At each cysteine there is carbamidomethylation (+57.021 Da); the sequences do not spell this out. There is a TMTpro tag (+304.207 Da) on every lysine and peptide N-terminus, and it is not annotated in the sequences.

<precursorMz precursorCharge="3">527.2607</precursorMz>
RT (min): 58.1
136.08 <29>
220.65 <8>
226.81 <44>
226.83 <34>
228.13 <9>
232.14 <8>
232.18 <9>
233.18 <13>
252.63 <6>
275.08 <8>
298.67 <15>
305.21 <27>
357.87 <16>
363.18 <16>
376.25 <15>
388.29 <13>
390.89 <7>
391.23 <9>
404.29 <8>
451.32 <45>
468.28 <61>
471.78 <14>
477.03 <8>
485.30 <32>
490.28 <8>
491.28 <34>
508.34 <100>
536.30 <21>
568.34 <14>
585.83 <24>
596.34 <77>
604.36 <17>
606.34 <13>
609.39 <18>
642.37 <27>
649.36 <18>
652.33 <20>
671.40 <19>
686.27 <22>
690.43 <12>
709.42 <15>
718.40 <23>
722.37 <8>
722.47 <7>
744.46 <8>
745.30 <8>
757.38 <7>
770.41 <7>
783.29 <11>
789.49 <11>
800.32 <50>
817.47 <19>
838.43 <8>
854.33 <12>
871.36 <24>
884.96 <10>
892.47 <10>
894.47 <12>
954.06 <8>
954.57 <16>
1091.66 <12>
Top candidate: YQLANCYMGR (almost certain, 99%)
Modifications: only the fixed ones | Precursor mass error: -0.3 ppm | Matched intensity: 31% | Backbone bonds with an ion: 7 of 9 | Neutral mass: 1578.760 Da | Order not fixed by the main ion series: C6-Y7, G9-R10
Ion assignments:
y2+ +GR: 232.14
y3+ +M: 363.18
y5+ +CY: 686.27
y6+ +N: 800.32
y7+ +A: 871.36
b1+ +Y: 468.28
b2+ +Q: 596.34
b3+ +L: 709.42
y6-NH3+: 783.29
y7-NH3+: 854.33
a2+: 568.34
immonium Y: 136.08
intact tag: 305.21

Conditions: Cleavage enzyme: trypsin. Data acquired on Orbitrap Fusion Lumos.